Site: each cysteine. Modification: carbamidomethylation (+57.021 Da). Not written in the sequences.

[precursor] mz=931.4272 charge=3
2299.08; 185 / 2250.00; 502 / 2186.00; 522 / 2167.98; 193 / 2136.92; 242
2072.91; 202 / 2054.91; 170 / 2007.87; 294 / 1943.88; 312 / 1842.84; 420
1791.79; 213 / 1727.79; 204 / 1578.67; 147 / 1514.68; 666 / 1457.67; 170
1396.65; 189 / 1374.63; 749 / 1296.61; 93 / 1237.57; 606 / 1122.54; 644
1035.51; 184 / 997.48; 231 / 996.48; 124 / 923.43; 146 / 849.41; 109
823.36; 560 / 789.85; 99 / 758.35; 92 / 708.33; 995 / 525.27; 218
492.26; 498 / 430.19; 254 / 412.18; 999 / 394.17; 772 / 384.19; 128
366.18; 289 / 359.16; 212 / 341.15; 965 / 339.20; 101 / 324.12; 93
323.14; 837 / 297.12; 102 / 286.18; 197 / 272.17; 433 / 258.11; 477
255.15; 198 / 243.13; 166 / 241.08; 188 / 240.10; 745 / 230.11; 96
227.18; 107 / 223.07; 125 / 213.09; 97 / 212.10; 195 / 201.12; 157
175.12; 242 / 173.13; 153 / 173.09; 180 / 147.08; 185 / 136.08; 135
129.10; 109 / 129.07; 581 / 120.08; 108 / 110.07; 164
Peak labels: 110.07 (Imm-H), 136.08 (Imm-Y), 173.09 (internal TA), 173.13 (internal SL-CO), 175.12 (y1), 201.12 (internal SL), 227.18 (internal IL), 230.11 (a2), 240.10 (b2-H2O), 241.08 (b2-NH3), 243.13 (internal LE), 255.15 (y2-NH3), 258.11 (b2), 272.17 (y2), 286.18 (internal TAI), 341.15 (b3-H2O), 359.16 (b3), 412.18 (y7 2+), 430.19 (b4), 492.26 (y4), 525.27 (b5-H2O), 708.33 (y6), 789.85 (y14 2+), 823.36 (y7), 1035.51 (y9), 1122.54 (y10), 1237.57 (y11), 1374.63 (y12), 1396.65 (parent 2+), 1457.67 (y13-CH4SO), 1514.68 (y14-CH4SO), 1578.67 (y14), 1727.79 (y16-CH4SO), 1791.79 (y16), 1943.88 (y18-CH4SO), 2007.87 (y18), 2072.91 (y19-CH4SO), 2136.92 (y19), 2186.00 (y20-CH4SO), 2250.00 (y20), 2299.08 (y21-CH4SO)
Proposed peptide: EQTAILETN(+0.98)NVGM(+15.99)HDSLVDSEGYPR, 70%; alternatively EQTAILETNN(+0.98)VGM(+15.99)HDSLVDSEGYPR, 25%
The site of the modification is ambiguous.

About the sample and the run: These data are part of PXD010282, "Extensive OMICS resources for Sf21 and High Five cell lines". Organisms in this study: Spodoptera frugiperda and Trichoplusia ni. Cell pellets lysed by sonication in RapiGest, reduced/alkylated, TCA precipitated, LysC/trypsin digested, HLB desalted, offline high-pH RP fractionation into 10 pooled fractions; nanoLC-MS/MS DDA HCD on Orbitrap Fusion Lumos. Conditions of this sample: strain: Sf21; material: cells; extract: tryptic peptides, high pH reversed-phase prefractionated; method: MaxQuant Andromeda peak list, HCD FTMS. The protease here was trypsin. Fragments with a clear isotope pattern were recalculated as singly charged ions.